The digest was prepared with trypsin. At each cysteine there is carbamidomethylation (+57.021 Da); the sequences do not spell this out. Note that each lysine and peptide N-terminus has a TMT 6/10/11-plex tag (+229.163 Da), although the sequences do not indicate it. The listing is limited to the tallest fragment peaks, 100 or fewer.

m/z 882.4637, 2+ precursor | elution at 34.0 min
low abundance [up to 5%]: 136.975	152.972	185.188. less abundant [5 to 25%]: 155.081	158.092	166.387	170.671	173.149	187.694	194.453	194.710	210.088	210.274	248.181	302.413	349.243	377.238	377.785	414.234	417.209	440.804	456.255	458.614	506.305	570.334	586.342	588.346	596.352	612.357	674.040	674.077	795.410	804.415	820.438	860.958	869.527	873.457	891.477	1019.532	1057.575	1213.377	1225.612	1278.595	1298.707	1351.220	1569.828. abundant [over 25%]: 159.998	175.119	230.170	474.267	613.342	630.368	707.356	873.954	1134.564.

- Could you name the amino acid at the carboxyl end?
  Arginine, i.e. R.

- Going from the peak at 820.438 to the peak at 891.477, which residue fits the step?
  The spacing comes out at 71.039. That corresponds to alanine (A), residue mass 71.037.

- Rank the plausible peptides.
  FSQDLAQDPTTRR
Confidence: high

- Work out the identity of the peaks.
  y1-NH3: 158.092
y1: 175.119
cleaved tag: 230.170
a1: 349.243
b1: 377.238
internal PTTR: 456.255
y5-H2O: 612.357
y5-NH3: 613.342
y5: 630.368
b4: 707.356
b12++: 795.410
b5: 820.438
y7: 873.457
precursor-NH3++: 873.954
b6: 891.477
b7: 1019.532
y9: 1057.575
b8: 1134.564

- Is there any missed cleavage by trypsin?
  Missed cleavages: 1; C-terminal to R12.

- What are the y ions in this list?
  y1, y5, y7 and y9.

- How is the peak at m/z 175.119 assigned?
  The identity of the m/z 175.119 peak is y1: the last residue (R), charge 1+.